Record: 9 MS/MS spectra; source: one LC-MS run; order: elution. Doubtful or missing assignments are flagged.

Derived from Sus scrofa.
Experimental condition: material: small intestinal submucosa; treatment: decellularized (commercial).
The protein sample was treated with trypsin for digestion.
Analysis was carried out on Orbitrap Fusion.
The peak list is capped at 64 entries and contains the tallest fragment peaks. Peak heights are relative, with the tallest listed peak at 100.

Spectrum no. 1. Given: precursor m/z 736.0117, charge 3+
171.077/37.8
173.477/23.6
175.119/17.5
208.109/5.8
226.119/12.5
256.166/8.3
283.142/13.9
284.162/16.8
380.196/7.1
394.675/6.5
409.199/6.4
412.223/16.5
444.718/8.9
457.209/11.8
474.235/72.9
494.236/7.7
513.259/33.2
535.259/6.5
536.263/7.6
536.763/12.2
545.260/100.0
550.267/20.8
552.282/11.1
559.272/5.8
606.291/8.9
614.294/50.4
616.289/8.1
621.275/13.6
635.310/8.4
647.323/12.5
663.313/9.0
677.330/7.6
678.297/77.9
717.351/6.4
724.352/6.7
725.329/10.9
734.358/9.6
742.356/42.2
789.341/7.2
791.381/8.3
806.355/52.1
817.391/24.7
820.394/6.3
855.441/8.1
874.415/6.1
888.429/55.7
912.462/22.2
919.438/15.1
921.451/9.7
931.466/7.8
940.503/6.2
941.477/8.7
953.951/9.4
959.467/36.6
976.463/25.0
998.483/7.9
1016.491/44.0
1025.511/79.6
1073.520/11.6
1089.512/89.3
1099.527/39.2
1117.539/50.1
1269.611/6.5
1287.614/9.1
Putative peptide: GPAGPP[Oxidation]GPP[Oxidation]GAAGTP[Oxidation]GLQGM[Oxidation]P[Oxidation]GER - favoured, 70%; or something unlisted - outside chance, 30%
Peak identities: 175.119 [y1] | 474.235 [y4] | 621.275 [y5] | 678.297 [y6] | 806.355 [y7] | 919.438 [y8] | 976.463 [y9] | 1089.512 [y10] | 545.260 [y10++] | 226.119 [b3] | 283.142 [b4] | 380.196 [b5] | 550.267 [b7] | 647.323 [b8] | 817.391 [b10] | 888.429 [b11] | 959.467 [b12] | 1016.491 [b13] | 1117.539 [b14] | 1287.614 [b16] | 457.209 [y4-NH3] | 614.294 [y6-CH4SO] | 394.675 [y7-H2O++] | 855.441 [y8-CH4SO] | 912.462 [y9-CH4SO] | 1025.511 [y10-CH4SO] | 513.259 [y10-CH4SO++] | 953.951 [y20-NH3++] | 208.109 [b3-H2O] | 742.356 [b9-H2O] | 998.483 [b13-H2O] | 1099.527 [b14-H2O] | 1269.611 [b16-H2O] | 931.466 [a12] | 171.077 [int. P[Oxidation]G] | 284.162 [int. P[Oxidation]GL] | 412.223 [int. P[Oxidation]GLQ] | 535.259 [int. PP[Oxidation]GPP[Oxidation]G]

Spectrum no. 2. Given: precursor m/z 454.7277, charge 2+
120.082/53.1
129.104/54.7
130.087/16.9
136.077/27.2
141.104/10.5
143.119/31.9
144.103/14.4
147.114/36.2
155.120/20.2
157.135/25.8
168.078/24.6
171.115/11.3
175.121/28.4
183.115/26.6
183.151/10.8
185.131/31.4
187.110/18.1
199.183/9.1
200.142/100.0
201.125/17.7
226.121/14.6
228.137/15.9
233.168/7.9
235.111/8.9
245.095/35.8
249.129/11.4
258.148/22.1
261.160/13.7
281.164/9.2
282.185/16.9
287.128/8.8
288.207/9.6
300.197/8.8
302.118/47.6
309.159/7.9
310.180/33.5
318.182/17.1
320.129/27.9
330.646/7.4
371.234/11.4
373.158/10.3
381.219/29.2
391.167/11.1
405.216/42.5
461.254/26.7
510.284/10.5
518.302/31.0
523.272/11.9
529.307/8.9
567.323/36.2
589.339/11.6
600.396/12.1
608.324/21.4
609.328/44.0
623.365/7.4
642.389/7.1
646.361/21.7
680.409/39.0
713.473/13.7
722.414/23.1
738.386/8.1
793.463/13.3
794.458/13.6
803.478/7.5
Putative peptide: [Formyl]-FSGAISGNK - probable, 85%; or something unlisted - outside chance, 15%
Peak identities: 147.114 [y1] | 261.160 [y2] | 318.182 [y3] | 405.216 [y4] | 518.302 [y5] | 589.339 [y6] | 646.361 [y7] | 320.129 [b3] | 391.167 [b4] | 129.104 [y1-H2O] | 130.087 [y1-NH3] | 245.095 [b2-H2O] | 302.118 [b3-H2O] | 373.158 [b4-H2O] | 235.111 [a2] | 258.148 [int. ISG] | 120.082 [Imm-F]

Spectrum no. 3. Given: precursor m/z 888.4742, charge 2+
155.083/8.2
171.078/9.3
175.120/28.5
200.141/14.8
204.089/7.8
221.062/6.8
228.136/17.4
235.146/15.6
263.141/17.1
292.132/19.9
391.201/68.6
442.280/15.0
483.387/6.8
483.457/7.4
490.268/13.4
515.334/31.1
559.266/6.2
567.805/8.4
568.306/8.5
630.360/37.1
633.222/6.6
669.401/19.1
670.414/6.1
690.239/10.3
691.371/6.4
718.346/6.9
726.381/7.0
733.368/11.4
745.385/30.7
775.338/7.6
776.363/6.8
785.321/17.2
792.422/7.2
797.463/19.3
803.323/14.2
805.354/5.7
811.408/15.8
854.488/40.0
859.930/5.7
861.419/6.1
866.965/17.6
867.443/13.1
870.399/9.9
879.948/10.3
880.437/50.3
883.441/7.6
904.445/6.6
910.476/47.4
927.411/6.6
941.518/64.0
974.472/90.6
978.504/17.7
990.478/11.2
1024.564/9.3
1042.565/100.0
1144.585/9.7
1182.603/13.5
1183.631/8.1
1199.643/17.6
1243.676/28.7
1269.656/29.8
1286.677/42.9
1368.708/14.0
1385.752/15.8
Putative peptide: VYQVSR[Deamidated]TSGGAGGLGPLR - probable, 90%
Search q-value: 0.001
Peak identities: 175.120 [y1] | 442.280 [y4] | 669.401 [y7] | 797.463 [y9] | 854.488 [y10] | 941.518 [y11] | 1042.565 [y12] | 1199.643 [y13] | 1286.677 [y14] | 1385.752 [y15] | 263.141 [b2] | 391.201 [b3] | 490.268 [b4] | 1024.564 [y12-H2O] | 1182.603 [y13-NH3] | 1269.656 [y14-NH3] | 1368.708 [y15-NH3] | 904.445 [b8-H2O] | 792.422 [b17-H2O++] | 235.146 [a2] | 879.948 [precursor-NH3++] | 155.083 [int. GP] | 200.141 [int. QV-CO] | 228.136 [int. QV] | 292.132 [int. YQ]

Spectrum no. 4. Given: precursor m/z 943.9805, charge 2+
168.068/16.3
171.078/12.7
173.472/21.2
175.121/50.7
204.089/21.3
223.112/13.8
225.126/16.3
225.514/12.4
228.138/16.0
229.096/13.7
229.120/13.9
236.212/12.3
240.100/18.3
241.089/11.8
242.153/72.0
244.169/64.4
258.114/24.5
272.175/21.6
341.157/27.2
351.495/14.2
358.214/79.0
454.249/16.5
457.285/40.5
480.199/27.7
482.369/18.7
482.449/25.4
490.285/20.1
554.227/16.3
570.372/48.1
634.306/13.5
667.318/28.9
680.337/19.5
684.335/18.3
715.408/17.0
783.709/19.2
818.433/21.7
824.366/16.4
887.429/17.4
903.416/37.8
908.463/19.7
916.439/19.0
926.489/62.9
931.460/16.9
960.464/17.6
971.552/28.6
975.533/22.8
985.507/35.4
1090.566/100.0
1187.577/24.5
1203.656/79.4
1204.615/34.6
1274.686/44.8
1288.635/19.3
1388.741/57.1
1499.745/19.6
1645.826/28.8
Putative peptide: LQEQNAIDM[Dioxidation]EIIVNPK - probable, 85%; or something unlisted - outside chance, 15%
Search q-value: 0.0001
Peak identities: 244.169 [y2] | 358.214 [y3] | 457.285 [y4] | 570.372 [y5] | 975.533 [y8] | 1090.566 [y9] | 1203.656 [y10] | 1274.686 [y11] | 1388.741 [y12] | 1645.826 [y14] | 242.153 [b2] | 684.335 [b6] | 1499.745 [y13-NH3] | 225.126 [b2-NH3] | 667.318 [b6-NH3]

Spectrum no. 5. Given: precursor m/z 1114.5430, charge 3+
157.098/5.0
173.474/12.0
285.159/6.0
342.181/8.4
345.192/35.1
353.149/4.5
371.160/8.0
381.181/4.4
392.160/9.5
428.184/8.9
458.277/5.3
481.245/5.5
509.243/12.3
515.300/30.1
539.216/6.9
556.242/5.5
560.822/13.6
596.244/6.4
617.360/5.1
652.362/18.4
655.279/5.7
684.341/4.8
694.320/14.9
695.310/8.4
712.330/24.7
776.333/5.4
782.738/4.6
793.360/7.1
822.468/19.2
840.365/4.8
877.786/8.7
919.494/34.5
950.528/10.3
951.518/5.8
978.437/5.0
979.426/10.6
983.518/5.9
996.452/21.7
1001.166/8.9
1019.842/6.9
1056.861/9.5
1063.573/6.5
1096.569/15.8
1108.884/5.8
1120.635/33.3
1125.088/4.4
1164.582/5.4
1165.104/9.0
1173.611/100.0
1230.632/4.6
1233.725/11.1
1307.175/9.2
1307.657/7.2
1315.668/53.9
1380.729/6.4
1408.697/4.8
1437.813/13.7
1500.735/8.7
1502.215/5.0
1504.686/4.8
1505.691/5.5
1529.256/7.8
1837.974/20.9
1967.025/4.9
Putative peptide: GVQGPSGEP[Oxidation]GNPGPEGAP[Oxidation]GTEGFIGLQGLHGLP[Oxidation]GR - favoured, 75%; or something unlisted - outside chance, 25%
Peak identities: 345.192 [y3] | 458.277 [y4] | 515.300 [y5] | 652.362 [y6] | 822.468 [y8] | 950.528 [y9] | 1120.635 [y11] | 560.822 [y11++] | 1233.725 [y12] | 617.360 [y12++] | 1437.813 [y14] | 1837.974 [y18] | 919.494 [y18++] | 983.518 [y20++] | 1096.569 [y22++] | 1125.088 [y23++] | 1173.611 [y24++] | 1230.632 [y25++] | 1315.668 [y27++] | 1408.697 [y29++] | 1500.735 [y31++] | 1529.256 [y32++] | 1019.842 [y32+++] | 157.098 [b2] | 285.159 [b3] | 342.181 [b4] | 712.330 [b8] | 996.452 [b11] | 1504.686 [b17] | 1165.104 [y24-NH3++] | 509.243 [b6-NH3] | 694.320 [b8-H2O] | 695.310 [b8-NH3] | 978.437 [b11-H2O] | 979.426 [b11-NH3] | 684.341 [a8] | 1108.884 [precursor-NH3+++] | 371.160 [int. PSGE] | 381.181 [int. PGPE] | 1505.691 [b17 isotope]

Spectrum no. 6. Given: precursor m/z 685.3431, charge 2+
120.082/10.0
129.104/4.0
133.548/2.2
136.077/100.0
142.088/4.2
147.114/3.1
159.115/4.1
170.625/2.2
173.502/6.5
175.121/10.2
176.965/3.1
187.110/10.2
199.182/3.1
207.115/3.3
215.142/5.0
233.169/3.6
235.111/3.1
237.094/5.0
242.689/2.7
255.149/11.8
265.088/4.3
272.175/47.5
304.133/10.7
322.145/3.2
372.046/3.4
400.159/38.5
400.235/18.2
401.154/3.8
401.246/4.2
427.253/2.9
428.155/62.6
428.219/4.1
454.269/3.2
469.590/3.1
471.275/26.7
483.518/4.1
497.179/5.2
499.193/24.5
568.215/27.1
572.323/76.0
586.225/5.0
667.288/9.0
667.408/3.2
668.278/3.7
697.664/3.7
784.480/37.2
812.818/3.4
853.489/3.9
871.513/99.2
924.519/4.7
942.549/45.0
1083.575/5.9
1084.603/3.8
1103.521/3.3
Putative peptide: C[Trioxidation]LYASVLTAQPR - probable, 85%; or something unlisted - outside chance, 15%
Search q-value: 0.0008
Peak identities: 175.121 [y1] | 272.175 [y2] | 400.235 [y3] | 471.275 [y4] | 572.323 [y5] | 784.480 [y7] | 871.513 [y8] | 942.549 [y9] | 265.088 [b2] | 428.155 [b3] | 499.193 [b4] | 586.225 [b5] | 255.149 [y2-NH3] | 427.253 [y8-H2O++] | 568.215 [b5-H2O] | 667.288 [b6-H2O] | 237.094 [a2] | 400.159 [a3] | 159.115 [int. SV-CO] | 187.110 [int. SV] | 207.115 [int. YA-CO] | 215.142 [int. LT] | 235.111 [int. YA] | 304.133 [int. YAS-H2O] | 322.145 [int. YAS] | 401.246 [int. SVLT] | 136.077 [Imm-Y]

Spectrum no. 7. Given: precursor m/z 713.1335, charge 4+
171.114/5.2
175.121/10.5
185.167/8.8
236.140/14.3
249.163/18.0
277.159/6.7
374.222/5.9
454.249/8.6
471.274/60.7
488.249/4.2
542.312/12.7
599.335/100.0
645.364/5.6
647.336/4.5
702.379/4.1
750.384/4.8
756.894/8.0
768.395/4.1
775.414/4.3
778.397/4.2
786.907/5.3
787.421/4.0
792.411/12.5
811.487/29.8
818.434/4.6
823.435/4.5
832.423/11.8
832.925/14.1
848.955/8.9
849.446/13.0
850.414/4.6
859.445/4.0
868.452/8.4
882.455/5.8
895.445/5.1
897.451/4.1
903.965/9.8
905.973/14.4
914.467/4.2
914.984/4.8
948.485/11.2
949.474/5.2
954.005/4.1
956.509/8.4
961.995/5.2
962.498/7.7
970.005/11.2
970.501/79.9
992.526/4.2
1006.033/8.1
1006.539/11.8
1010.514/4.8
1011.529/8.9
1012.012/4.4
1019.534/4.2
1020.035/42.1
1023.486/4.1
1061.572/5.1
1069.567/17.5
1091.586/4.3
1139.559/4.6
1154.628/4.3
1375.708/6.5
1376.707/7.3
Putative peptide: YLNSFSHVGTGIVHAINQ[Deamidated]VVLGAPAGAR - favoured, 70%; or YLNSFSHVGTGIVHAIN[Deamidated]QVVLGAPAGAR - outside chance, 25%
Peak identities for the leading candidate: 175.121 [y1] | 374.222 [y4] | 471.274 [y5] | 236.140 [y5++] | 542.312 [y6] | 599.335 [y7] | 811.487 [y9] | 277.159 [b2] | 1375.708 [b13] | 756.894 [b14++] | 792.411 [b15++] | 848.955 [b16++] | 905.973 [b17++] | 970.501 [b18++] | 647.336 [b18+++] | 1020.035 [b19++] | 1069.567 [b20++] | 1154.628 [b22++] | 454.249 [y5-NH3] | 961.995 [b18-NH3++] | 1011.529 [b19-NH3++] | 249.163 [a2] | 171.114 [int. GI] | 962.498 [b18-NH3++ isotope] | 1376.707 [b13 isotope]

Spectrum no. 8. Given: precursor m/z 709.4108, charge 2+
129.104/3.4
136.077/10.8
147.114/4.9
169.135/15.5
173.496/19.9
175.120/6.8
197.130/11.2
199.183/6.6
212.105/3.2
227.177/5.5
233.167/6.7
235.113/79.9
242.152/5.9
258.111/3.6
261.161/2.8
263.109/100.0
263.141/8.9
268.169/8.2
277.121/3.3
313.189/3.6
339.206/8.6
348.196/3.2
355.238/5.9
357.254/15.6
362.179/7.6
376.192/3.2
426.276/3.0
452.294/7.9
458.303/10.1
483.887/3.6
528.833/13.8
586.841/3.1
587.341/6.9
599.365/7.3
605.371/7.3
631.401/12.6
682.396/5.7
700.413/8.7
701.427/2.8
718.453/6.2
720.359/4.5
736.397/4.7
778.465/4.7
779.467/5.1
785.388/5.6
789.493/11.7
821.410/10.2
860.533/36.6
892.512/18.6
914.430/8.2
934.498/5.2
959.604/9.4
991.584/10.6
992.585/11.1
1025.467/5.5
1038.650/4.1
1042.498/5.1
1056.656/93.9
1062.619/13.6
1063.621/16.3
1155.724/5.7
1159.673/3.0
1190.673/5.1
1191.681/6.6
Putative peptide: M[Dioxidation]VVPVAALFTPLK - favoured, 80%; or something unlisted - outside chance, 20%
Peak identities: 147.114 [y1] | 357.254 [y3] | 458.303 [y4] | 605.371 [y5] | 718.453 [y6] | 789.493 [y7] | 860.533 [y8] | 959.604 [y9] | 1056.656 [y10] | 528.833 [y10++] | 1155.724 [y11] | 263.109 [b2] | 362.179 [b3] | 129.104 [y1-H2O] | 701.427 [y6-NH3] | 1038.650 [y10-H2O] | 235.113 [a2] | 700.413 [precursor-H2O++] | 169.135 [int. VP-CO] | 197.130 [int. VP] | 233.167 [int. LF-CO] | 242.152 [int. VAA] | 261.161 [int. LF] | 268.169 [int. PVA] | 339.206 [int. PVAA] | 355.238 [int. VAAL] | 452.294 [int. PVAAL] | 599.365 [int. PVAALF]

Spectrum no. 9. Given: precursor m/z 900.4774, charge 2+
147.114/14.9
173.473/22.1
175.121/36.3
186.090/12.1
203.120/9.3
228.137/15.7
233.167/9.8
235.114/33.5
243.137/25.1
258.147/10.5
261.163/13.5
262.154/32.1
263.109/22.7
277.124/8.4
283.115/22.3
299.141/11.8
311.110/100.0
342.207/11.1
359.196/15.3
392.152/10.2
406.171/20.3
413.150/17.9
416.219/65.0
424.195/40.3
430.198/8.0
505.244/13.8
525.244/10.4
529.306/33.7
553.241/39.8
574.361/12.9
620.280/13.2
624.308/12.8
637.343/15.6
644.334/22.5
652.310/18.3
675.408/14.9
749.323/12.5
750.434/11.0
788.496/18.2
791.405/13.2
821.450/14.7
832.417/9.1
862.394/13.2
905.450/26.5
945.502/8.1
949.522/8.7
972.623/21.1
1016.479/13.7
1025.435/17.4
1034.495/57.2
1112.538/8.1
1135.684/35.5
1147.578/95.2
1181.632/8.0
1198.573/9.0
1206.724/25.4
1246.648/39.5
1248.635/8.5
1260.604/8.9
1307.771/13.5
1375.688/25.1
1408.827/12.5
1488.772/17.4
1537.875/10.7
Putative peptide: M[Dioxidation]VETTAYALLTSLNLK - favoured, 80%; or something unlisted - outside chance, 20%
Peak identities: 147.114 [y1] | 574.361 [y5] | 675.408 [y6] | 788.496 [y7] | 972.623 [y9] | 1135.684 [y10] | 1206.724 [y11] | 1307.771 [y12] | 1408.827 [y13] | 1537.875 [y14] | 263.109 [b2] | 392.152 [b3] | 235.114 [a2]